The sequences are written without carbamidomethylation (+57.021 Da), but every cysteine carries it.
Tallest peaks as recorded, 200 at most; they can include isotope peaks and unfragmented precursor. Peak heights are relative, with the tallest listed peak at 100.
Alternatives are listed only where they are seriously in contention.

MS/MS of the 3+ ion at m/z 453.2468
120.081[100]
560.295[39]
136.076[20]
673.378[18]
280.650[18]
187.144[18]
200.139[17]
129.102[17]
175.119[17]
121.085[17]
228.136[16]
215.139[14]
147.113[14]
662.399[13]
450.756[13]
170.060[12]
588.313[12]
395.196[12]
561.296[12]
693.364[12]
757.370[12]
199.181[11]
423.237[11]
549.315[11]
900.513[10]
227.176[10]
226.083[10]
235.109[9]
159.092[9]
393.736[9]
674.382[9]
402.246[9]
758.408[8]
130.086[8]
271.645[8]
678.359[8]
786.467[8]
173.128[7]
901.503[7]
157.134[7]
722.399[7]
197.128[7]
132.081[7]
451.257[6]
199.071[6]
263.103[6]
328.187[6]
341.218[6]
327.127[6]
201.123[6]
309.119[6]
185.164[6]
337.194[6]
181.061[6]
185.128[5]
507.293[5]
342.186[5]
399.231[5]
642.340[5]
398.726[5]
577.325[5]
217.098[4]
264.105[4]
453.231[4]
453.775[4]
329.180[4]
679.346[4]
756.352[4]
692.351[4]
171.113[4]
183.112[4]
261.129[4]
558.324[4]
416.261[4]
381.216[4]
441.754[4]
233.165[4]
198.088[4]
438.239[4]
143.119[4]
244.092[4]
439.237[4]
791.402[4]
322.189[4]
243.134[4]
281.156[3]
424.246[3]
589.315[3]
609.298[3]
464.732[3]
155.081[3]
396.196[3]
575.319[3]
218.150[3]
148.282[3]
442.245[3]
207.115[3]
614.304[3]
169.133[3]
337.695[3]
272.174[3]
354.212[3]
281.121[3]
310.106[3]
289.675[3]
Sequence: ENTINLIHTFR
Posterior probability: 0.99
Modifications: none | Formula: C60H96N18O18 | Calculated mass: 1356.7150 Da | Matched intensity: 42% | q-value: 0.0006 | Measured neutral mass: 1356.719 Da | Residues the ladder does not order: E1-N2
Peak labels:
120.081: imm F
121.085: imm F isotope
175.119: y1
226.083: b2-H2O
244.092: b2
271.645: y4-H2O++
280.650: y4++
322.189: y2
327.127: b3-H2O
328.187: y5-H2O++
329.180: int(NTI)
337.194: y5++
337.695: y5++ isotope
341.218: int(INL)
393.736: y6++
423.237: y3
441.754: y7-H2O++
442.245: y7-NH3++
450.756: y7++
451.257: y7++ isotope
507.293: y8++
549.315: y9-NH3++
560.295: y4
561.296: y4 isotope
673.378: y5
674.382: y5 isotope
786.467: y6
900.513: y7

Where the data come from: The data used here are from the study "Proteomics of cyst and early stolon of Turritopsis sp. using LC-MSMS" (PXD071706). Experimental condition: organism: Turritopsis sp; material: early stolon; treatment: mechanical injury. Enzyme used for proteolysis: trypsin. Spectra were acquired by HCD fragmentation; the instrument was LTQ Orbitrap.